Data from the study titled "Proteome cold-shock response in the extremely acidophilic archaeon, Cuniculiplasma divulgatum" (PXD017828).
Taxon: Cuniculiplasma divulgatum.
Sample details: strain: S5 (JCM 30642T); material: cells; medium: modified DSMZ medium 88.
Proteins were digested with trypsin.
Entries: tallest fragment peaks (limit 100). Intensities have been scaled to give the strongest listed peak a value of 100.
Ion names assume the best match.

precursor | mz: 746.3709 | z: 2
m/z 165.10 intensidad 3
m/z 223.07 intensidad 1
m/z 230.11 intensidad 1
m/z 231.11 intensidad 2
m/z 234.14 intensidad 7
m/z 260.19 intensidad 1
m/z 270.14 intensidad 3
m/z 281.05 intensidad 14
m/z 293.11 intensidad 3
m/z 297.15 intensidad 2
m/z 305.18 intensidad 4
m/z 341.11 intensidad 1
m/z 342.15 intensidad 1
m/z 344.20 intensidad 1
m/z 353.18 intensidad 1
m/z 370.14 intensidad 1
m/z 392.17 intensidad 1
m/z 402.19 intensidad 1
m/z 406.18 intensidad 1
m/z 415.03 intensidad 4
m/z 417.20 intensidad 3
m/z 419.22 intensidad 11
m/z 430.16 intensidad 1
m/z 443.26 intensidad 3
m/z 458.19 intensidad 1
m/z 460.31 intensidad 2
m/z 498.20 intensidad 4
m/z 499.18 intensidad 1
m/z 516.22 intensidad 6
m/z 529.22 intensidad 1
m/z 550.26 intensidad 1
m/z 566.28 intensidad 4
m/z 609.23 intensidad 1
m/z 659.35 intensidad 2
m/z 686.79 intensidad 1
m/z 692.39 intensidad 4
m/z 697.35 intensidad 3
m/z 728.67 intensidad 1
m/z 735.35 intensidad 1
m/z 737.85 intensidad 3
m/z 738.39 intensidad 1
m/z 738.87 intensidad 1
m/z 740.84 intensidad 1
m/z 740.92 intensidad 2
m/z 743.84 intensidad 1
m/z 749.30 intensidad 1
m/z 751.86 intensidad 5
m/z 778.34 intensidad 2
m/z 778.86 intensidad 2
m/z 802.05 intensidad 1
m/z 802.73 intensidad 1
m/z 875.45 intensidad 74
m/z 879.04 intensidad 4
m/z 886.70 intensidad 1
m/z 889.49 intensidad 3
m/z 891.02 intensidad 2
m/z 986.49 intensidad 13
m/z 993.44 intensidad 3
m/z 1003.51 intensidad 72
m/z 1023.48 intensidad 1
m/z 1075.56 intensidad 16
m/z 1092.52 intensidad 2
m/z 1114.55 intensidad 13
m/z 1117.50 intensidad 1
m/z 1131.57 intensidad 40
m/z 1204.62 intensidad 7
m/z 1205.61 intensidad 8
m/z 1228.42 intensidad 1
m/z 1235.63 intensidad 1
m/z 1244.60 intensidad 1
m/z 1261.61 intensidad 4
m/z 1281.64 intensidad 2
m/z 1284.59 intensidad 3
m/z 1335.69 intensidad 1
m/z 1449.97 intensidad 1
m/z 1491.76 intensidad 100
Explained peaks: {"y2+": 260.19, "b3-H2O+": 270.14, "b4+": 417.20, "y4+": 460.31, "y12++": 659.35, "y8+": 889.49, "y10+": 1075.56, "y11+": 1204.62, "y11+ isotope": 1205.61, "parent+": 1491.76}
Sequence: SSIEGEDNTVSLIK, probability 90%
Mods: none
Calculated monoisotopic mass: 1490.7464 Da
Precursor mass error: -12.8 ppm
Matched intensity: 29%
Observed mass: 1490.727 Da
Order taken from the database: G5-E6, D7-V10, S11-L12, I13-K14